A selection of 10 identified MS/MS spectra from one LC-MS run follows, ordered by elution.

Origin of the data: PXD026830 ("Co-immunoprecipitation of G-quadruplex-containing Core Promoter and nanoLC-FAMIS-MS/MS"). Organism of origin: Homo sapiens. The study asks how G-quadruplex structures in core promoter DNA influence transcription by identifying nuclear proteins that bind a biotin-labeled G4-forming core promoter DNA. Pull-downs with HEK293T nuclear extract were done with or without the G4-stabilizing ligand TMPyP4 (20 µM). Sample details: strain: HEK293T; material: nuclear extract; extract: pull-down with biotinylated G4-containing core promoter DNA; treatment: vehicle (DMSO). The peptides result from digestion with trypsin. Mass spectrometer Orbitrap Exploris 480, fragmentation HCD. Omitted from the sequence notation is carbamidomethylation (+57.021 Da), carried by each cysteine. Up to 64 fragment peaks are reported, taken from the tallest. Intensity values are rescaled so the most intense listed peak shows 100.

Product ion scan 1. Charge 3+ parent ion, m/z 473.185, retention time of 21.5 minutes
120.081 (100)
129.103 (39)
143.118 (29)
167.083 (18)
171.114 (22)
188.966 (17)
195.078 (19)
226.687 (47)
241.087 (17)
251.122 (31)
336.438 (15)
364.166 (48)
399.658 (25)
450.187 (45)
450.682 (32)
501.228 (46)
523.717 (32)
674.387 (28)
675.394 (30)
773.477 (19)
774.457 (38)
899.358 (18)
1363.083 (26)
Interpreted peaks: y3 (364.166), y4 (501.228), y6^2+ (399.658), y7 (899.358), y7^2+ (450.187), y8^2+ (523.717), b2 (241.087), y1-H2O (129.103), Imm-F (120.081)
Match: (-17.03)-QEMFTCHHCGK (very strong, 99%)

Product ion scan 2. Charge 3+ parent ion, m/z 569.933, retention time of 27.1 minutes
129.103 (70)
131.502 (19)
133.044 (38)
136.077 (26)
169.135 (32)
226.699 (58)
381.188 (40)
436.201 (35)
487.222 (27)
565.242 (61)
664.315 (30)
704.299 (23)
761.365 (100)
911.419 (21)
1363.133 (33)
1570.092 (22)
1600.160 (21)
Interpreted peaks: y3 (436.201), y4 (565.242), y5 (664.315), y6 (761.365), y6^2+ (381.188), y11^2+ (704.299), int PPYE (487.222), Imm-C(cam) (133.044), Imm-Y (136.077)
Match: ATKPPYECPVETCR (strong, 90%)

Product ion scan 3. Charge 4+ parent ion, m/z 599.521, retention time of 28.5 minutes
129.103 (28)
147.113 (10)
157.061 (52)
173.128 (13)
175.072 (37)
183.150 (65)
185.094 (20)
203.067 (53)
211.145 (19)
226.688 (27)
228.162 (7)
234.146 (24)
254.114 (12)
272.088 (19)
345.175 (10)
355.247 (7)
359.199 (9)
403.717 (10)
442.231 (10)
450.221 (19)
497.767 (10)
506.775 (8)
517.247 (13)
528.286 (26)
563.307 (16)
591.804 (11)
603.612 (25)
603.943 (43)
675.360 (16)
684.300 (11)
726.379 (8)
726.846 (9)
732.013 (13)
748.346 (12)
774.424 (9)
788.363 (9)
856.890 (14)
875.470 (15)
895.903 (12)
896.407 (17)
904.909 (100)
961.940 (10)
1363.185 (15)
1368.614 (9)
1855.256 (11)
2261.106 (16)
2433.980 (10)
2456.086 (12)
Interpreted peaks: y1 (147.113), y2 (234.146), y4 (450.221), y5 (563.307), y7^2+ (403.717), y12^2+ (684.300), y13^2+ (748.346), y16^2+ (904.909), y16^3+ (603.612), b2 (203.067), y1-H2O (129.103), y3-H2O (345.175), y16-H2O^2+ (895.903), y16-NH3^2+ (896.407), b3-H2O (272.088), a2 (175.072), int PL-CO (183.150), int SP (185.094), int PL (211.145), int PSEK (442.231), y16^3+ isotope (603.943)
Match: SDSSPLPSEKSDEDDDKLSESK (strong, 90%)

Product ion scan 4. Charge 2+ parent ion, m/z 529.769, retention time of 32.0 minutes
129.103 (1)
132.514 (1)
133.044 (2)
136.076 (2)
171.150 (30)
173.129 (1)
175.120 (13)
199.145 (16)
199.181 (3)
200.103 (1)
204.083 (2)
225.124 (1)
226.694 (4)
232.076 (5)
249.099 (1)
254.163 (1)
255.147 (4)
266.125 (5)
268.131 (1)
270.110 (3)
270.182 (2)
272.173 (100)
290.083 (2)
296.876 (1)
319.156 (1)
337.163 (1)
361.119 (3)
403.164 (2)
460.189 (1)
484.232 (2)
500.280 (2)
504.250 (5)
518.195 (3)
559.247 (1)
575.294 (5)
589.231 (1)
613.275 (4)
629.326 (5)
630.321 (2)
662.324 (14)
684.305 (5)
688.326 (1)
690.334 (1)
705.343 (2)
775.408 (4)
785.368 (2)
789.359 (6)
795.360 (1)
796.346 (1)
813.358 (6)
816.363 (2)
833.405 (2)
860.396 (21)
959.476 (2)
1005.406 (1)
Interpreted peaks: y1 (175.120), y2 (272.173), y4 (500.280), y5 (629.326), y6 (789.359), y7 (860.396), b2 (199.145), b3 (270.182), y2-H2O (254.163), y2-NH3 (255.147), a2 (171.150), int AC-CO (204.083), int AC (232.076), int CE (290.083), int ACE (361.119), int CEL (403.164), int VACE (460.189), int CELD (518.195), Imm-C(cam) (133.044)
Match: VVACELDPR (very strong, 99%)
Probably mixed in: HQAFEAELSANQSR [z=3] - b2 (266.125), b3 (337.163), b4 (484.232), y5 (575.294), b5 (613.275), y6 (662.324), y7 (775.408), b7 (813.358)

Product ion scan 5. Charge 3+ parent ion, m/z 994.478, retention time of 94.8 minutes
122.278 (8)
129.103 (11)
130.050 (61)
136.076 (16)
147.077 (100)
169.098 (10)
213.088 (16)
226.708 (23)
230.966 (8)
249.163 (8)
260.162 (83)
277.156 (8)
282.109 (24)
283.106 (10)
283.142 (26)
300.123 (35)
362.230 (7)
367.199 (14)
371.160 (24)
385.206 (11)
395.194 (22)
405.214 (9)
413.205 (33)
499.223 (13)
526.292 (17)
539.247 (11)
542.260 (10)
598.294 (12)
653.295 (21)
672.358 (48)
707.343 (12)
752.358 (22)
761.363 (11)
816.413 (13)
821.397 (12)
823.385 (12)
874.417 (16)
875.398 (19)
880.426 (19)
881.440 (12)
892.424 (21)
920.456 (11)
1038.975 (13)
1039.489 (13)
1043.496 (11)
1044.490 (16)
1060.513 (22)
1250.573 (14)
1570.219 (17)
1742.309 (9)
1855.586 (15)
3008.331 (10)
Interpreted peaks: y1 (147.077), y2 (260.162), y6 (672.358), b2 (277.156), b3 (405.214), b6 (707.343), b8 (892.424), b10 (1060.513), y1-NH3 (130.050), b8-H2O (874.417), b8-NH3 (875.398), b10-NH3 (1043.496), a2 (249.163), int PA (169.098), int DP (213.088), int SDP-H2O (282.109), int ANP (283.142), int SDP (300.123), int PASD (371.160), int PDSI (413.205), int PDSII (526.292), int PAPASD (539.247), Imm-Y (136.076)
Match: YLQSNTANPAPASDPGQVAQNGQPDSIIQ (strong, 90%)

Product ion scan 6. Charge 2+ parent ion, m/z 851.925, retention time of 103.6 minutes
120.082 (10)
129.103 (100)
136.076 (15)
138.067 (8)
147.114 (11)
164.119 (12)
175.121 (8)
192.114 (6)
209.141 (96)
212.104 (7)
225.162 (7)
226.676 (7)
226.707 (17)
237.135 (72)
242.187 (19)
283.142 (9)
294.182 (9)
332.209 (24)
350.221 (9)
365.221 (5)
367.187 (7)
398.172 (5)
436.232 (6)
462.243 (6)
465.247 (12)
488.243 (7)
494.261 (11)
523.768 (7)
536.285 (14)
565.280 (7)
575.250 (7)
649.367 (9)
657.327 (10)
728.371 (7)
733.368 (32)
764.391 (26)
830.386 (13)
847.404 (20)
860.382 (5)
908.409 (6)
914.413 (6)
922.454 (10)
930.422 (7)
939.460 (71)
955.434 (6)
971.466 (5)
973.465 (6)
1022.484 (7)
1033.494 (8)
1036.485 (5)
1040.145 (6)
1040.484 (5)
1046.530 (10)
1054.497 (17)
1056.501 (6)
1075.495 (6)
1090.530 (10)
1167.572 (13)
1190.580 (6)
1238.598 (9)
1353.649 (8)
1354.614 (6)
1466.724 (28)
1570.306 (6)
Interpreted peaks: y1 (147.114), y2 (294.182), y3 (365.221), y4 (494.261), y5 (657.327), y6 (728.371), y8 (939.460), y9 (1054.497), y10 (1167.572), y11 (1238.598), y12 (1353.649), y13 (1466.724), b2 (237.135), b3 (350.221), b4 (465.247), b5 (536.285), b6 (649.367), b7 (764.391), b9^2+ (488.243), b10 (1046.530), b10^2+ (523.768), y1-H2O (129.103), y9-H2O (1036.485), b3-H2O (332.209), a2 (209.141), int PN (212.104), int PNA (283.142), int PNAYE (575.250), Imm-F (120.082), Imm-Y (136.076)
Match: HVLDALDPNAYEAFK (very strong, 99%)

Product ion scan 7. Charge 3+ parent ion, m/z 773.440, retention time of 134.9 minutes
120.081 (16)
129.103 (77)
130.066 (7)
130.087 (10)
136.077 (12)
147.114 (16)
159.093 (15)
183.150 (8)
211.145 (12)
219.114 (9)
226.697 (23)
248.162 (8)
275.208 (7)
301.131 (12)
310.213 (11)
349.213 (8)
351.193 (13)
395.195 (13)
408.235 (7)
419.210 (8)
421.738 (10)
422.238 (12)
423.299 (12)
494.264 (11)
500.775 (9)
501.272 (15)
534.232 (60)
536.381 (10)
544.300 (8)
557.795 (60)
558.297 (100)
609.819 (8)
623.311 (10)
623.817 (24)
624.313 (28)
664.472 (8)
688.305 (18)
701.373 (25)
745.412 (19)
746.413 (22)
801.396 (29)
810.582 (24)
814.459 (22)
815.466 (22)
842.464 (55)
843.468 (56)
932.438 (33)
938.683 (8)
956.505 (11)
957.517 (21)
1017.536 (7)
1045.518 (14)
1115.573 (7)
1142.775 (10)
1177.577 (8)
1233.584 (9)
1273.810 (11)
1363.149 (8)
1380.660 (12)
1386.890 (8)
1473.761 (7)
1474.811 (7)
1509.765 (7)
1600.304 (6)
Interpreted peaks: y1 (147.114), y2 (275.208), y7 (810.582), y8 (938.683), y10 (1142.775), y11 (1273.810), y12 (1386.890), b3 (419.210), b4 (534.232), b6 (688.305), b7 (801.396), b8 (932.438), b9 (1045.518), b11 (1233.584), b12 (1380.660), y1-H2O (129.103), y1-NH3 (130.087), b17-NH3^2+ (957.517), int PLV (310.213), int PLVL (423.299), int PLVLL (536.381), Imm-F (120.081)
Match: RFDDPGLMLMGFKPLVLLKK (very strong, 99%)

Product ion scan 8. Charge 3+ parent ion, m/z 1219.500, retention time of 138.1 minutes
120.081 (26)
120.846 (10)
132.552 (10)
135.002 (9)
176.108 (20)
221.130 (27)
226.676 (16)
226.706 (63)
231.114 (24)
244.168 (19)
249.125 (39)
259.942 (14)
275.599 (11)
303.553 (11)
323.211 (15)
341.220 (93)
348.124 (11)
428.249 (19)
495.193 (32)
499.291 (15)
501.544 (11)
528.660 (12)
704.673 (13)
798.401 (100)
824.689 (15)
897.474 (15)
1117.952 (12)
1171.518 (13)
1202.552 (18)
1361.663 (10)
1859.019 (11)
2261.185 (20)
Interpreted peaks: y2 (244.168), y3 (341.220), y4 (428.249), y5 (499.291), y8 (798.401), y9 (897.474), b2 (249.125), b4 (495.193), y3-H2O (323.211), b2-H2O (231.114), a2 (221.130), int TMD (348.124), Imm-F (120.081)
Match: FTMDLDSDEDFSDFDEKTDDEDFVPSDASPPK (strong, 90%)

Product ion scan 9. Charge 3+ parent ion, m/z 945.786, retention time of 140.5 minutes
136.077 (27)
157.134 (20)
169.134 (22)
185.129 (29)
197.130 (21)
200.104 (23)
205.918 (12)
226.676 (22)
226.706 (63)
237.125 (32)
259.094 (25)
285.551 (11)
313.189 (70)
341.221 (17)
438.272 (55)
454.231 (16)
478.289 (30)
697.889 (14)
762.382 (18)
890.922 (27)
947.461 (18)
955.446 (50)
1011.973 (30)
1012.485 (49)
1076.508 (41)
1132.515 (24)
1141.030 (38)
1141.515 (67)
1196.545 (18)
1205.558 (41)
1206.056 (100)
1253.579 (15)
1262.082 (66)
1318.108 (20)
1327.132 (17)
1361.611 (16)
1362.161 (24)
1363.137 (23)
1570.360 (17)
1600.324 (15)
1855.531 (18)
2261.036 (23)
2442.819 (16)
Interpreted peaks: y3 (478.289), y14^2+ (890.922), y15^2+ (955.446), y16^2+ (1011.973), y17^2+ (1076.508), y18^2+ (1141.030), y19^2+ (1205.558), y20^2+ (1262.082), b2 (185.129), b3 (313.189), y18-NH3^2+ (1132.515), y19-H2O^2+ (1196.545), y20-NH3^2+ (1253.579), a2 (157.134), int LLN (341.221), y19^2+ isotope (1206.056)
Match: IAQLEEELEEEQSNMELLNDRFR (strong, 90%)

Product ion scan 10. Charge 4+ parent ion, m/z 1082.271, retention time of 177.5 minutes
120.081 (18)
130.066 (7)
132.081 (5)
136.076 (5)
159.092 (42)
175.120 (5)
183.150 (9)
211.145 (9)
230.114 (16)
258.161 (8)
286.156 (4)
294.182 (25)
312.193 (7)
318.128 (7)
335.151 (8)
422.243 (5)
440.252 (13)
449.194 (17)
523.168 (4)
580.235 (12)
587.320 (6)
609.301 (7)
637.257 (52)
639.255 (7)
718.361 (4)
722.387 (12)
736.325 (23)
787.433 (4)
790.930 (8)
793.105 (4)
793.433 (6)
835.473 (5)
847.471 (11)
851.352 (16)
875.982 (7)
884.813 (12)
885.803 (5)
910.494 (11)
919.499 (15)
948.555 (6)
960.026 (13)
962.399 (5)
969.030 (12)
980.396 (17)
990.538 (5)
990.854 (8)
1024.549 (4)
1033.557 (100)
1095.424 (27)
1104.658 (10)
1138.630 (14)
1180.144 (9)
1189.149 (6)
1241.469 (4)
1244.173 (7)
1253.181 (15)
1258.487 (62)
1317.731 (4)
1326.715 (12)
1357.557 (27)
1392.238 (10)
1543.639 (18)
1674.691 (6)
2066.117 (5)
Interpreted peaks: y1 (175.120), y2 (335.151), y3 (449.194), y4 (580.235), y5 (637.257), y6 (736.325), y7 (851.352), y8 (980.396), y9 (1095.424), y10 (1258.487), y11 (1357.557), y12 (1543.639), y13 (1674.691), b2 (230.114), b5 (609.301), b6 (722.387), b7 (835.473), b8 (948.555), b9 (1104.658), b13^2+ (790.930), b14^2+ (847.471), b15^2+ (875.982), b16^2+ (919.499), b17^2+ (969.030), b18 (2066.117), b18^2+ (1033.557), b20^2+ (1138.630), b21^2+ (1189.149), b21^3+ (793.105), b22^2+ (1253.181), b23^2+ (1326.715), b23^3+ (884.813), b24^2+ (1392.238), y2-NH3 (318.128), y10-NH3 (1241.469), b16-H2O^2+ (910.494), b17-H2O^2+ (960.026), b18-H2O^2+ (1024.549), b21-H2O^2+ (1180.144), b22-H2O^2+ (1244.173), int PL-CO (183.150), int PL (211.145), int WV-CO (258.161), int WV (286.156), int PLT-H2O (294.182), int PLT (312.193), int PLTQ (440.252), int YDED (523.168), int PLTQF (587.320), int PLTQFM (718.361), Imm-F (120.081), Imm-Y (136.076), Imm-W (159.092), b21^3+ isotope (793.433)
Match: TQLEHILLRPDTYIGSVEPLTQFMWVYDEDVGMNCR (very strong, 99%)